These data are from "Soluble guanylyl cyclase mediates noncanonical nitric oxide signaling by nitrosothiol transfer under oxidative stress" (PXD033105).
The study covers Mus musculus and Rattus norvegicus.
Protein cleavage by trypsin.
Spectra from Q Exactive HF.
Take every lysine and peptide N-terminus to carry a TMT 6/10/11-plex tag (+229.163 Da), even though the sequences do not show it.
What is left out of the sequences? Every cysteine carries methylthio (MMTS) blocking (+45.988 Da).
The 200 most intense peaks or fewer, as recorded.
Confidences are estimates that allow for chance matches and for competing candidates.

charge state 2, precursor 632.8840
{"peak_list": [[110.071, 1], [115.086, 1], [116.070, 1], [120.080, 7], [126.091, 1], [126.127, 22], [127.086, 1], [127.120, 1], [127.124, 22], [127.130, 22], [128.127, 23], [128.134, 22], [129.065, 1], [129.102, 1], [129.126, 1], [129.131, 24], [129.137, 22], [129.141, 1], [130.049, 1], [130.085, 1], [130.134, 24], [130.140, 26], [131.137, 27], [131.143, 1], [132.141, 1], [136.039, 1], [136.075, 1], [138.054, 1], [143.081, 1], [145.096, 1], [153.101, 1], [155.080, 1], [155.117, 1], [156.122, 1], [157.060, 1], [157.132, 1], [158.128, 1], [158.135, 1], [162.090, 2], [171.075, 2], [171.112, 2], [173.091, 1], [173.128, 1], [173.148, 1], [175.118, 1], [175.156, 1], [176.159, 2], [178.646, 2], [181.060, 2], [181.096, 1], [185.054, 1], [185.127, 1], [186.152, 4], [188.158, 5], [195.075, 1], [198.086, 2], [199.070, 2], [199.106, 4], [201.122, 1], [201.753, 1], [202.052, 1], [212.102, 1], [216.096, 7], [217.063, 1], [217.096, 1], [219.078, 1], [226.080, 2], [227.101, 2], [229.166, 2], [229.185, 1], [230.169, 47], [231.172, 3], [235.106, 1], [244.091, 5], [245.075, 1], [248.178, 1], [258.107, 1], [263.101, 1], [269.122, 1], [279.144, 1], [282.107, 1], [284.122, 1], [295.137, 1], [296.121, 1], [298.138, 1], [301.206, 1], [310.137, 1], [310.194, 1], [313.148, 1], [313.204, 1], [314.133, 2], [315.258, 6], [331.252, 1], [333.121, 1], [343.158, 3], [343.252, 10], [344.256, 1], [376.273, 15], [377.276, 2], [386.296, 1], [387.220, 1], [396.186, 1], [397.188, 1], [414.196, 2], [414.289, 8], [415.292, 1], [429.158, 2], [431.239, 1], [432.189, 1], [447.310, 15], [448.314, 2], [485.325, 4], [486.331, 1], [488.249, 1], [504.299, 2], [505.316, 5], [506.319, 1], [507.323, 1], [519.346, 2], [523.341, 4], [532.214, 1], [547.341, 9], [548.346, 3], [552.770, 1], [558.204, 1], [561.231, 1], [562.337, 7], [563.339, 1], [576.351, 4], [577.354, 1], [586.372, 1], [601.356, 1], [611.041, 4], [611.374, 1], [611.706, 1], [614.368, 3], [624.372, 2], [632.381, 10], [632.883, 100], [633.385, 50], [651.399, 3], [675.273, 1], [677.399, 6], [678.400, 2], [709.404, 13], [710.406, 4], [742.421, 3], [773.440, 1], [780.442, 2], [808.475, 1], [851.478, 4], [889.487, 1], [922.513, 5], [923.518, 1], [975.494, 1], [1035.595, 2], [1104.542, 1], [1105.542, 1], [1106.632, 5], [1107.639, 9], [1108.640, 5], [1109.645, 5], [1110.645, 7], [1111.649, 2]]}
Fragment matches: 632.883 is precursor^2, 633.385 is y3-H2O, 230.169 is cleaved tag, 131.137 is reporter ion, 130.140 is reporter ion, 130.134 is reporter ion, 129.131 is reporter ion, 128.127 is reporter ion, 126.127 is reporter ion, 129.137 is reporter ion, 127.130 is reporter ion, 127.124 is reporter ion, 128.134 is reporter ion, 376.273 is y1, 343.252 is b1, 414.289 is b2, 120.080 is Imm-F, 315.258 is a1, 922.513 is y6, 523.341 is y2, 851.478 is y5, 485.325 is b3, 614.368 is b4, 651.399 is y3, 742.421 is b5, 231.172 is cleaved tag+i, 377.276 is y1+i, 624.372 is precursor-NH3^2, 780.442 is y4, 386.296 is a2, 131.143 is reporter ion, 923.518 is y6+i, 129.126 is reporter ion, 132.141 is reporter ion+i, 127.120 is reporter ion, 889.487 is b6, 344.256 is b1+i, 415.292 is b2+i, 586.372 is a4, 486.331 is b3+i, 129.141 is reporter ion
Assignment: LAAEQFK
Posterior probability: 99%
Matched intensity: 70%
Precursor neutral mass: 1263.753 Da